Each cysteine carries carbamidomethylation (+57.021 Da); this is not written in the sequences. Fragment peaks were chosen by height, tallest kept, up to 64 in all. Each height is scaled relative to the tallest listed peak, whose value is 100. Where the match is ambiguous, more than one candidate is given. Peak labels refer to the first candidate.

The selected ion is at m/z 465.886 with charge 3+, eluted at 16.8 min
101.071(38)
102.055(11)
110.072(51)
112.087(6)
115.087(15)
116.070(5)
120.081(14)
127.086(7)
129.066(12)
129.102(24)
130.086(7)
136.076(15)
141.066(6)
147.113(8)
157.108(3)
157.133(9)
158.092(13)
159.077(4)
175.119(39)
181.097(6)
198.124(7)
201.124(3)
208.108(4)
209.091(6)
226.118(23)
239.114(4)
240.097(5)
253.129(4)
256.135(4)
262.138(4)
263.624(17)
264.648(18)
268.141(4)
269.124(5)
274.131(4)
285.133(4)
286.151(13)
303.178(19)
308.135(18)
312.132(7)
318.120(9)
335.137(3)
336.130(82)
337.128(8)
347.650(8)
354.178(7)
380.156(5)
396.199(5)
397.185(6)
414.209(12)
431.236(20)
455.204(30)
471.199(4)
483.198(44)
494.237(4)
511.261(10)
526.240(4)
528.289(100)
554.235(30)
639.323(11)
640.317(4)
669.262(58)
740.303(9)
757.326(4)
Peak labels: 175.119 (y1), 303.178 (y2), 431.236 (y3), 528.289 (y4), 264.648 (y4²⁺), 354.178 (y9³⁺), 336.130 (b3), 483.198 (b4), 554.235 (b5), 669.262 (b6), 335.137 (b6²⁺), 740.303 (b7), 157.108 (y1-H2O), 158.092 (y1-NH3), 286.151 (y2-NH3), 414.209 (y3-NH3), 511.261 (y4-NH3), 256.135 (y4-NH3²⁺), 639.323 (y5-NH3), 318.120 (b3-H2O), 308.135 (a3), 455.204 (a4), 526.240 (a5), 198.124 (internal QP-CO), 226.118 (internal QP), 285.133 (internal HF), 471.199 (internal HFAD), 101.071 (imm Q), 110.072 (imm H), 112.087 (imm R-NH3), 120.081 (imm F)
First choice: (-17.03)-QSHFADAQPQQR - 99%
Elemental formula: C59H86N20O20; Explained intensity: 74%; Bonds covered: 9 of 11; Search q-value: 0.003; Neutral mass: 1394.636 Da; Residues whose order the peaks leave open: Q1-H3

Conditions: Digestion enzyme: trypsin. The method of fragmentation was HCD.